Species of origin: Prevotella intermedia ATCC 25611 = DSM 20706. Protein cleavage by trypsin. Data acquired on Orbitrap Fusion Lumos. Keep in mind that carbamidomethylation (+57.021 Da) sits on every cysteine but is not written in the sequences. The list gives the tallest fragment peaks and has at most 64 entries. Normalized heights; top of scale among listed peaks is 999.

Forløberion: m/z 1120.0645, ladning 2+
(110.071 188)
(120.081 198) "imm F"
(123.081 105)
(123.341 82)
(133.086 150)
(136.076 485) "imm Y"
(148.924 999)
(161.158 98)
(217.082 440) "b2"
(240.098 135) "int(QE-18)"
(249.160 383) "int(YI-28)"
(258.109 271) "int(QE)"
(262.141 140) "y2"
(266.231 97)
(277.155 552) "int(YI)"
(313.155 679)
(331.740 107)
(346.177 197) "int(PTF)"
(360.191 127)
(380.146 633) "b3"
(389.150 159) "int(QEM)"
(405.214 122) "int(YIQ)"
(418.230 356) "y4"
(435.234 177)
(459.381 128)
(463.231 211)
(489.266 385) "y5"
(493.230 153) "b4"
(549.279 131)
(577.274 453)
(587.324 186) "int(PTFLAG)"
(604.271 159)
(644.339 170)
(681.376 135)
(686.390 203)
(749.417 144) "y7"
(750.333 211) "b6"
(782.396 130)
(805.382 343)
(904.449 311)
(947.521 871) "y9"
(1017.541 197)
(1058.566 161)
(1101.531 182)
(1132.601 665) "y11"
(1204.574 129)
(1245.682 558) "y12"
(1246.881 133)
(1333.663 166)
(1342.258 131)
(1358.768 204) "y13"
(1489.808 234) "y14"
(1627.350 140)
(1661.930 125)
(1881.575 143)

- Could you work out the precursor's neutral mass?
  2238.114 Da, i.e. (m/z − 1.00728) × 2.

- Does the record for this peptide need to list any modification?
  No modification to report.

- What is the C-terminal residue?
  K, that is, lysine.

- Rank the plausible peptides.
  SEYIQEMIIGQPTFLAGVDK
Confidence in the match: 99%

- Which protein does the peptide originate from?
  Peptidase M13 (CUC04_03040, A0A2G9IFW2), residues 273 to 292.

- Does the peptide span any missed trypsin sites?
  Missed cleavages: none.

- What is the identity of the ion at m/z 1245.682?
  For m/z 1245.682, the assignment is y12: the last 12 residues (IGQPTFLAGVDK), charge 1+.

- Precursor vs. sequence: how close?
  Compared with the calculated m/z (1120.0694), the error amounts to -4.4 ppm.